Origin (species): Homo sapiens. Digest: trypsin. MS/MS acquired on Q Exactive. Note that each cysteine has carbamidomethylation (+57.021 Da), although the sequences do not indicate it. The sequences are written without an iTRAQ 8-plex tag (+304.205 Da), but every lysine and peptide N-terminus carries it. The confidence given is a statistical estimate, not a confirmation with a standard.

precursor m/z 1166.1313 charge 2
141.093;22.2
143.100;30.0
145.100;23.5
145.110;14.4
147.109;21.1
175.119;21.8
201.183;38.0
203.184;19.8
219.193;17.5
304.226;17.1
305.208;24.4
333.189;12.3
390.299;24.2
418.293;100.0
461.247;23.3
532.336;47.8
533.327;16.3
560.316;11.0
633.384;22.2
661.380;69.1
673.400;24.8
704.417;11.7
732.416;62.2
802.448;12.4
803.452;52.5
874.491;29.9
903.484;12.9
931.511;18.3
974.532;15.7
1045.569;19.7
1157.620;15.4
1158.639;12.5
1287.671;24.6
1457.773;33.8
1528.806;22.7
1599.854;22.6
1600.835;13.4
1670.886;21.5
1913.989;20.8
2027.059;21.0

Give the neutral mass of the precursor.
Mass (neutral) 2330.248 Da, computed as (m/z − 1.00728) × 2.

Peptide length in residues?
Residue count: 20.

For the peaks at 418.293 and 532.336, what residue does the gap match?
It works out to 114.043, which fits asparagine (N) (residue mass 114.043).

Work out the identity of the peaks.
175.119 [y1], 333.189 [y3], 461.247 [y4], 560.316 [y5], 673.400 [y6], 802.448 [y7], 903.484 [y8], 974.532 [y9], 1045.569 [y10], 1287.671 [y12], 1457.773 [y14], 1528.806 [y15], 1599.854 [y16], 1670.886 [y17], 1913.989 [y19], 418.293 [b1], 532.336 [b2], 661.380 [b3], 732.416 [b4], 803.452 [b5], 874.491 [b6], 931.511 [b7], 1158.639 [b9], 390.299 [a1], 633.384 [a3], 1157.620 [precursor-NH3++]

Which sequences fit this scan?
* LNEAAAGLNQAATELVQASR [firm]